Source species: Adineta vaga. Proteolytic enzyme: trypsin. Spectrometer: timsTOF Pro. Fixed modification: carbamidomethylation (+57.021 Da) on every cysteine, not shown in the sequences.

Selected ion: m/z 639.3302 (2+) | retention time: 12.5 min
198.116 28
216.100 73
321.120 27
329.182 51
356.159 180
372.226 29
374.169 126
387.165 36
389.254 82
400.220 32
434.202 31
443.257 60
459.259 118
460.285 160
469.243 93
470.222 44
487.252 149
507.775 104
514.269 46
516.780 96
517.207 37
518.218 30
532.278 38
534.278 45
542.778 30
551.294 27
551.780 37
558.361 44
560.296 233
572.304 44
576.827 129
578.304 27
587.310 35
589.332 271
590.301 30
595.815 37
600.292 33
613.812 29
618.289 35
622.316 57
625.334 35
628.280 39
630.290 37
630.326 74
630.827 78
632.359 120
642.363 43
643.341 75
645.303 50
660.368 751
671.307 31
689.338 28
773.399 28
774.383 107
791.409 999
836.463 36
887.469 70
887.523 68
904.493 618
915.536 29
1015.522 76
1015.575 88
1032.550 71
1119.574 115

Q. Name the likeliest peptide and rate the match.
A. SASQLMAEANKK
Conf.: 0.99

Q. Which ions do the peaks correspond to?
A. y(7) (791.409), y(6) (660.368), y(8) (904.493), y(5) (589.332), y(10)^2 (560.296), b(4)-H2O (356.159), y(4) (460.285), b(5) (487.252), b(4) (374.169), a(5) (459.259), y(10) (1119.574), y(7)-NH3 (774.383), y(9)-H2O^2 (507.775), y(9)^2 (516.780), b(5)-H2O (469.243), y(3) (389.254), prec-H2O^2 isotope (630.827), y(9)-NH3 (1015.522), y(6)-NH3 (643.341), prec-H2O^2 (630.326), internal SQ (216.100), y(9) (1032.550), y(8)-NH3 (887.469), y(4)-NH3 (443.257), internal SQL (329.182), y(5)-NH3 (572.304), b(5)-NH3 (470.222), y(6)-H2O (642.363), y(11)^2 (595.815), y(10)-NH3^2 (551.780), b(6) (618.289), internal ASQL (400.220), a(6) (590.301), y(3)-NH3 (372.226), b(7) (689.338), y(7)-H2O (773.399), y(10)-H2O^2 (551.294)